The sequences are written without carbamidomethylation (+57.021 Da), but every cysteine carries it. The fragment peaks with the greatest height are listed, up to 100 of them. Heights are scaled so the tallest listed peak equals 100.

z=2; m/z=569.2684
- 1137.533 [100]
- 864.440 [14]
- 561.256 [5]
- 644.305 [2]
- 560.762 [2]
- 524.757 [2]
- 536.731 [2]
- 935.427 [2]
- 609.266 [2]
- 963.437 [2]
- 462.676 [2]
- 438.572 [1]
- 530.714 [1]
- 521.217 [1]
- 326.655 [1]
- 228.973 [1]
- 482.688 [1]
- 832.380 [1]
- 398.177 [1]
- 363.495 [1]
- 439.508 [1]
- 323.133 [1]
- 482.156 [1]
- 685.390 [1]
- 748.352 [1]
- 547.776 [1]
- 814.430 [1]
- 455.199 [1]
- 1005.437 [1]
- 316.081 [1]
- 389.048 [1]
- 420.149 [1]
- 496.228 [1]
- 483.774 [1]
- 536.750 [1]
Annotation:
609.266 → y5
864.440 → y7
644.305 → b6
832.380 → b8
963.437 → b9
748.352 → y6-NH3
524.757 → y9-H2O^2
935.427 → a9
560.762 → p-NH3^2
1137.533 → p
First choice: ASDVRDTSMR - 99%
Formula: C43H76N16O18S | Theoretical neutral mass: 1136.5244 Da | Precursor error: -1.9 ppm | Matched intensity: 79% | Backbone bonds with an ion: 5 of 9 | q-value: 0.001 | Residues the ladder does not order: A1-D3, V4-R5, T7-S8

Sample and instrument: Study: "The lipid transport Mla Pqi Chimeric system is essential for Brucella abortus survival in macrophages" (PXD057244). Sample organism: Brucella abortus. Conditions of this sample: material: cell lysate; extract: Strep-tag affinity pull-down of MpcA (MagStrep XT beads). Protease used: trypsin. For these measurements the instrument was timsTOF Pro.